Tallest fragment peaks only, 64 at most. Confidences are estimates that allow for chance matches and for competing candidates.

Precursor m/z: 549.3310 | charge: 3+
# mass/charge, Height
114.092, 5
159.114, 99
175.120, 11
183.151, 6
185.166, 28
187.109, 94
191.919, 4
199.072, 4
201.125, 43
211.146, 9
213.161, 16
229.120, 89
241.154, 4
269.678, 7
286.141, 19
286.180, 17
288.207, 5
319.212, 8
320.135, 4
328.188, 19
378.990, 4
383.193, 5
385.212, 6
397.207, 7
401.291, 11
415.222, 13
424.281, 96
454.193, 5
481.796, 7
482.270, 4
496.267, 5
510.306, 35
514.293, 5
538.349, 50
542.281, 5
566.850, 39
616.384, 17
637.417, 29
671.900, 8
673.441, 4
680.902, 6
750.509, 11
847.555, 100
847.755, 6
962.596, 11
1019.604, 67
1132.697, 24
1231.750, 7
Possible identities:
1. SVVEVIGDPLVHLIR (99%)
PTMs: none
Calculated mass: 1644.9563 Da
Precursor error: +9.0 ppm
Intensity explained: 95%
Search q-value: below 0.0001
Annotated peaks:
- 175.120: y_1 +R
- 288.207: y_2 +I
- 401.291: y_3 +L
- 538.349: y_4 +H
- 269.678: y_4^2
- 637.417: y_5 +V
- 319.212: y_5^2
- 750.509: y_6 +L
- 847.555: y_7 +P
- 424.281: y_7^2
- 962.596: y_8 +D
- 481.796: y_8^2
- 1019.604: y_9 +G
- 510.306: y_9^2
- 1132.697: y_10 +I
- 566.850: y_10^2
- 1231.750: y_11 +V
- 616.384: y_11^2
- 680.902: y_12^2 +E
- 187.109: b_2 +SV
- 286.180: b_3 +V
- 415.222: b_4 +E
- 514.293: b_5 +V
- 671.900: y_12-H2O^2
- 397.207: b_4-H2O
- 159.114: a_2
- 183.151: internal PL-CO
- 185.166: internal VI-CO
- 201.125: internal VE-CO
- 211.146: internal PL
- 213.161: internal VI
- 229.120: internal VE
- 286.141: internal IGD
- 328.188: internal VVE
- 383.193: internal IGDP
- 385.212: internal VIGD
- 673.441: internal PLVHLI

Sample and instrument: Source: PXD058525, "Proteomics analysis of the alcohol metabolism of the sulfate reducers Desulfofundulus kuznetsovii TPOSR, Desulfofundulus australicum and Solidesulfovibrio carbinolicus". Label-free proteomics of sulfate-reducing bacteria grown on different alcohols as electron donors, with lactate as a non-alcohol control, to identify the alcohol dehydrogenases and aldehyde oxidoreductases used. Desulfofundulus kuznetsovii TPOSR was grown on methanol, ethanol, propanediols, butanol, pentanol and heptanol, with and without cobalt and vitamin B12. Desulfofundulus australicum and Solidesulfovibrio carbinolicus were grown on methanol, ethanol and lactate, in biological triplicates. Recorded for this sample: material: cells; genotype: wild type; treatment: electron donor: methanol; dose: 20 mM; medium: sulfate basal medium with cobalt and vitamin B12; time: mid-exponential phase. The digestion used trypsin. Acquisition details: instrument Orbitrap Exploris 480, fragmentation HCD.